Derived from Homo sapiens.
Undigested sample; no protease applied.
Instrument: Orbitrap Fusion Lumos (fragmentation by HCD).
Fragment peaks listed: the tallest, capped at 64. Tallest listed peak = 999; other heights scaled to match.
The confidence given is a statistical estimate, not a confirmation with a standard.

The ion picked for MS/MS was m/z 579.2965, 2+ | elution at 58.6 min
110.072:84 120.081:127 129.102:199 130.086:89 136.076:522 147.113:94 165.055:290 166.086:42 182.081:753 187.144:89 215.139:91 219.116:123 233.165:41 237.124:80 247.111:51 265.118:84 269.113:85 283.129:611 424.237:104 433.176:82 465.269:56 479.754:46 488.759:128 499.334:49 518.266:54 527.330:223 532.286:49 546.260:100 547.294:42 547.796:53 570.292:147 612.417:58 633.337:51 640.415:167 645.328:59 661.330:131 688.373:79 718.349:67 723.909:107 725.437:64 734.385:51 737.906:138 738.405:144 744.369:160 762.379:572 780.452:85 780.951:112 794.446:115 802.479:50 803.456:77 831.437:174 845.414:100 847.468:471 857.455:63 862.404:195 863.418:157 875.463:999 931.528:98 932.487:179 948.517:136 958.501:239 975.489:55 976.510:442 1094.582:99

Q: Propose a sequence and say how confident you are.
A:
1. LFRDETLTY (99%)

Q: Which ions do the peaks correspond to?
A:
182.08,y1
283.13,y2
532.29,b4
661.33,b5
762.38,b6
875.46,b7
976.51,b8
488.76,b8^2+
265.12,y2-H2O
744.37,b6-H2O
857.46,b7-H2O
958.50,b8-H2O
479.75,b8-H2O^2+
233.17,a2
633.34,a5
734.39,a6
847.47,a7
948.52,a8
570.29,precursor-H2O^2+
187.14,int. TL-CO
215.14,int. TL
120.08,immonium F
136.08,immonium Y

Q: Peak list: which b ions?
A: b4, b5, b6, b7 and b8.

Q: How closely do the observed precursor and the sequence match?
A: That is an error of +1.7 ppm, since the calculated m/z is 579.2955.

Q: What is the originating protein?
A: Long-chain fatty acid transport protein 2 (SLC27A2, O14975), residues 73 to 81.

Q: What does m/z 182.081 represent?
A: m/z 182.081 is y1: the last residue (Y), charge 1+.